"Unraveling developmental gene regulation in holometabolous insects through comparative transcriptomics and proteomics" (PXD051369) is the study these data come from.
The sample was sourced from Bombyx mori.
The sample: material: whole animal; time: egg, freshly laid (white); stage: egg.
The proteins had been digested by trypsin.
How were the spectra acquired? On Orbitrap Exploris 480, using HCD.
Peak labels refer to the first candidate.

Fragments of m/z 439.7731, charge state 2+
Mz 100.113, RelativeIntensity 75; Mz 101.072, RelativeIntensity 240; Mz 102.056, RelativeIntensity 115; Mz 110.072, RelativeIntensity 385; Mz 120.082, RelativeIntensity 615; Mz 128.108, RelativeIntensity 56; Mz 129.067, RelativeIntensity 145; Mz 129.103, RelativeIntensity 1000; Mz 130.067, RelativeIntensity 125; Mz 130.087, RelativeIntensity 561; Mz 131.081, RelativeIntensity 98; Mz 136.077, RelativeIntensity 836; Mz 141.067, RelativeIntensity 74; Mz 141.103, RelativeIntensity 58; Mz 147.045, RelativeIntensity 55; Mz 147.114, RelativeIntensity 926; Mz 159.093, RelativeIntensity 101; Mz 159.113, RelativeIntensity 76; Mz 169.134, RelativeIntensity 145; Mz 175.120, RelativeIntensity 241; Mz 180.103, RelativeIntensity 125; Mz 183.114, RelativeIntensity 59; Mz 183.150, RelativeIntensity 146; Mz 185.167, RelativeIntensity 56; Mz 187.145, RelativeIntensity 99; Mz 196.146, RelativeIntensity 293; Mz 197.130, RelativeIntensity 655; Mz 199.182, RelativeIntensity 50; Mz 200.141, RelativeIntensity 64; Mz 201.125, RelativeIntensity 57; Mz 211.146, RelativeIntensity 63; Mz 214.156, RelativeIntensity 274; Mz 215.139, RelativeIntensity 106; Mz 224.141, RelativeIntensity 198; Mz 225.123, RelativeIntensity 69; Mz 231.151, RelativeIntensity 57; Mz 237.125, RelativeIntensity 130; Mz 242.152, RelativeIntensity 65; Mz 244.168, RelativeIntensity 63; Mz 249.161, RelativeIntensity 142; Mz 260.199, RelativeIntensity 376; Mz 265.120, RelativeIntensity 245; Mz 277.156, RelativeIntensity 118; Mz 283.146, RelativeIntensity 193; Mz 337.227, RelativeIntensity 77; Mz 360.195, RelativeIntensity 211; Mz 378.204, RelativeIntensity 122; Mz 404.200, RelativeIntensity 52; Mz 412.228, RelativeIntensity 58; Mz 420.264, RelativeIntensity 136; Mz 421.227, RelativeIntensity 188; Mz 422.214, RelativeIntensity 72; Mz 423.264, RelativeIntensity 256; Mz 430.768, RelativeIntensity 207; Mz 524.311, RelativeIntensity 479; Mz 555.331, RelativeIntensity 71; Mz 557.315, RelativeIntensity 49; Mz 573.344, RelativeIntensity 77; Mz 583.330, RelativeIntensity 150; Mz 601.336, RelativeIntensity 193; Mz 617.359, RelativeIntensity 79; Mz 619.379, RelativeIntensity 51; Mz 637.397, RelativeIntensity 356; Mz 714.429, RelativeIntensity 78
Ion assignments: 129.103: y1-H2O, 147.114: y1, 136.077: Y immonium, 197.130: int. LT-H2O, 130.087: y1-NH3, 524.311: y4, 260.199: y2, 637.397: y5, 214.156: a2, 423.264: y3, 265.120: int. TY, 101.072: a1, 360.195: int. LTY-H2O, 430.768: p-H2O++, 224.141: b2-H2O, 601.336: b5-H2O, 249.161: int. YI-CO, 237.125: int. TY-CO, 378.204: int. LTY, 277.156: int. YI, 215.139: int. LT, 187.145: int. LT-CO, 714.429: b6-H2O, 337.227: b3-H2O, 225.123: b2-NH3, 242.152: b2, 619.379: y5-H2O
Interpretation: QLLTYIK
Confidence: 0.99
Modified residues: none
Calculated mass: 877.5273 Da
Explained intensity: 64%
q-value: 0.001
Source protein: COP9 signalosome complex subunit 2 (101740323, A0A8R2DLF5)
Order not shown by the fragments: Q1-L2